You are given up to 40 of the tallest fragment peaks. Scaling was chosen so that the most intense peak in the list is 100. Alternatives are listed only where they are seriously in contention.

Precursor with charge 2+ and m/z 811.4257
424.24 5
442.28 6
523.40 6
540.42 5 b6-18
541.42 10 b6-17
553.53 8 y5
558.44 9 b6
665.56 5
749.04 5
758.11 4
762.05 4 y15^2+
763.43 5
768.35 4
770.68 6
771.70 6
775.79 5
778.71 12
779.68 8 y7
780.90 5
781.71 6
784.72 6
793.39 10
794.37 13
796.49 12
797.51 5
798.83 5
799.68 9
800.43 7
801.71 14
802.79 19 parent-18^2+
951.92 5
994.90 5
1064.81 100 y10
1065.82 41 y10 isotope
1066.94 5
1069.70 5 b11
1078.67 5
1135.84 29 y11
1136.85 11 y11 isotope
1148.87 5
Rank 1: VSGNEAPSTLISFATK
Match probability: 0.90
Elemental formula: C71H116N18O25
Theoretical neutral mass: 1620.8359 Da
Matched intensity: 57%
Backbone bonds with an ion: 5 of 15
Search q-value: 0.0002
Neutral mass: 1620.837 Da

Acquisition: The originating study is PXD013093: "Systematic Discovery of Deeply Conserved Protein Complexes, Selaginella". Derived from Selaginella moellendorffii. Conditions of this sample: run type: fraction series; material: green tissue; extract: native protein extract, size exclusion chromatography; fraction: SEC fraction 04. The digestion used trypsin. Tandem mass spectra were obtained on Orbitrap Fusion Lumos. Expect fragment mass errors of up to 0.5 m/z.